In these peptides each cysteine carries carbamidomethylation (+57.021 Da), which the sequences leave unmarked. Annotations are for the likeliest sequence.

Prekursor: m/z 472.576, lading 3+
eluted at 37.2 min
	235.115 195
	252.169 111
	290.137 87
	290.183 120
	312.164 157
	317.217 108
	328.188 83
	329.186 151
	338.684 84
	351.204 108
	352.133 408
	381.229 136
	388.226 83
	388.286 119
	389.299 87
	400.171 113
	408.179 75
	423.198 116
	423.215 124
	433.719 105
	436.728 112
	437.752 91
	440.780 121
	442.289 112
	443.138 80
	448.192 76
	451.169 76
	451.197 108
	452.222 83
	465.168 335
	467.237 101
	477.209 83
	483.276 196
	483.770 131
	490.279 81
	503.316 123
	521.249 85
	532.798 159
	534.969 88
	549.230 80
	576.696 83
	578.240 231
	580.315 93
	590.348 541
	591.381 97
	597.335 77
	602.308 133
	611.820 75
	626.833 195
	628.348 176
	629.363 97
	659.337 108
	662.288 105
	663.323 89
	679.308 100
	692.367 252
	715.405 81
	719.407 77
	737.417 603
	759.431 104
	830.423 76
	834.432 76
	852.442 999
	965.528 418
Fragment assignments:
388.29,y(3)+
503.32,y(4)+
590.35,y(5)+
737.42,y(6)+
852.44,y(7)+
965.53,y(8)+
483.28,y(8)++
532.80,y(9)++
626.83,y(11)++
352.13,b(3)+
451.20,b(4)+
679.31,b(6)+
719.41,y(6)-H2O+
834.43,y(7)-H2O+
Interpretation: YGMVIDFSDLKK, probability 90%; FGM[Oxidation]VIDFSDLKK, probability 10%
More than one peptide fits the precursor and some of the fragments.
Mods: none | Chemical formula: C65H102N14O19S | Theoretical neutral mass: 1414.7166 Da | Share of listed intensity explained: 42% | Bond coverage: 8 of 11 | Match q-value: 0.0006

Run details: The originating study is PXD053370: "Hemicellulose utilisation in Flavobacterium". The sample originates from Flavobacterium sp. F52. Experimental condition: material: whole cells; medium: minimal A medium with glucose. Protein cleavage by trypsin. Measured on Orbitrap Fusion.